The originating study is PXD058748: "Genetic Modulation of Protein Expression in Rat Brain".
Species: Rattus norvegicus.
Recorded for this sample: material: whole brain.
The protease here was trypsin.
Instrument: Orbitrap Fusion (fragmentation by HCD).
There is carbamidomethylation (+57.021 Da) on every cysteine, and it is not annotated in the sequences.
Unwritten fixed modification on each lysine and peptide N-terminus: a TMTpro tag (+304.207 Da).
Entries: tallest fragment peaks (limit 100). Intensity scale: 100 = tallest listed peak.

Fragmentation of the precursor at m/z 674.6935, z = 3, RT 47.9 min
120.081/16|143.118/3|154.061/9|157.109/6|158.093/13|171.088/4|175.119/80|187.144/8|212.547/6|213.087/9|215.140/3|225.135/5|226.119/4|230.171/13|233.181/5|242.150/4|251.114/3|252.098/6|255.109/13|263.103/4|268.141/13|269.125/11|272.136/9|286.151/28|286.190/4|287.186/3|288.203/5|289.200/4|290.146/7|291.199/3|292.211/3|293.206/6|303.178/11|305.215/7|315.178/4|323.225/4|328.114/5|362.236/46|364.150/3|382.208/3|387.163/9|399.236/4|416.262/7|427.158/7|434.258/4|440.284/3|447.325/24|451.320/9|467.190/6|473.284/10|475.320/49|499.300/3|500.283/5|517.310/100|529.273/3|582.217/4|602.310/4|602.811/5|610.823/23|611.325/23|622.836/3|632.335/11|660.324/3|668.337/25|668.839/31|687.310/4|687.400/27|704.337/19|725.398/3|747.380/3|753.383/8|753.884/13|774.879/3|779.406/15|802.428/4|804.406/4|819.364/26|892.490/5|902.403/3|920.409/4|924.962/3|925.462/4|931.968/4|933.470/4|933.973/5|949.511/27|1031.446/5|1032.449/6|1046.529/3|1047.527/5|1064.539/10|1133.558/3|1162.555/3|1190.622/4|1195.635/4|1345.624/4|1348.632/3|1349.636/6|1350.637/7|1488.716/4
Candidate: GIPDDRDGLFDTIQR
Posterior probability: 99%
Runners-up: none close
Precursor error: +4.2 ppm
Share of listed intensity explained: 67%
From protein: ubiquitinyl hydrolase 1 (Usp9x, A0A0G2K2C7)
Position in protein: 2366-2380
Precursor neutral mass: 2021.059 Da
What each peak is: Imm-F 120.081, y1-H2O 157.109, y1-NH3 158.093, y1 175.119, int TI-CO 187.144, int PD 213.087, int TI 215.140, int IQ 242.150, int FD 263.103, int DR 272.136, y2-NH3 286.151, y2 303.178, whole tag 305.215, int PDD 328.114, b1 362.236, int FDT 364.150, int DDR 387.163, y3-NH3 399.236, y3 416.262, a2 447.325, b2 475.320, y4-H2O 499.300, y4-NH3 500.283, y4 517.310, y10-NH3 2+ 602.310, y10-NH3 2+ 13C 602.811, y10 2+ 610.823, y10 2+ 13C 611.325, y5 632.335, y11 2+ 668.337, y11 2+ 13C 668.839, b4 687.400, b11 2+ 753.383, b11 2+ 13C 753.884, y6 779.406, b5 802.428, y7 892.490, y8 949.511, y9-H2O 1046.529, y9 1064.539